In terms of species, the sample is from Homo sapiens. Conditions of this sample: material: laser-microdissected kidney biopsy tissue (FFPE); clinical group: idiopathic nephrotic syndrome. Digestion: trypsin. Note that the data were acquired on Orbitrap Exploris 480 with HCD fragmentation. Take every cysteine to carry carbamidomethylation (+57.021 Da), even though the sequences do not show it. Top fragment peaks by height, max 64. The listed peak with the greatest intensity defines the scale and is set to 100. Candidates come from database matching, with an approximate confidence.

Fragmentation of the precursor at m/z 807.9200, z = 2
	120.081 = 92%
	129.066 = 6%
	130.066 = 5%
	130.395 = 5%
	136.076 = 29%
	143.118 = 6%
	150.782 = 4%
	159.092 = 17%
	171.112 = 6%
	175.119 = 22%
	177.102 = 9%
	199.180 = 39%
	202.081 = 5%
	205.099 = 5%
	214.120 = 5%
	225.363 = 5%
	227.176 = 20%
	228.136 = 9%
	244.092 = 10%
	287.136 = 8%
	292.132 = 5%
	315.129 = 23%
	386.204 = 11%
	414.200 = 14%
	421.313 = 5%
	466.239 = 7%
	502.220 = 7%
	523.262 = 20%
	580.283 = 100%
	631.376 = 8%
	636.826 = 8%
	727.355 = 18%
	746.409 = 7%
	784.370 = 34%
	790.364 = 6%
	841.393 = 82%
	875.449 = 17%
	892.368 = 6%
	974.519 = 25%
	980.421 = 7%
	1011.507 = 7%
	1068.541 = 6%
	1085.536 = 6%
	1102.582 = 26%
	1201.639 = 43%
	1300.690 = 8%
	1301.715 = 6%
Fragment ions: 175.119 y1, 631.376 y5, 746.409 y6, 875.449 y7, 974.519 y8, 1102.582 y9, 1201.639 y10, 1300.690 y11, 129.066 b2, 244.092 b3, 315.129 b4, 414.200 b5, 1085.536 y9-NH3, 287.136 a4, 386.204 a5
Sequence: GADAVVQVEDTELIR
Assignment confidence: high, 99%
Mods: none
Formula: C68H115N19O26
Calculated mass: 1613.8261 Da
Error: -0.4 ppm
Share of listed intensity explained: 28%
Bond coverage: 10 of 14
Precursor neutral mass: 1613.825 Da
Cleavage: one end was not made by the enzyme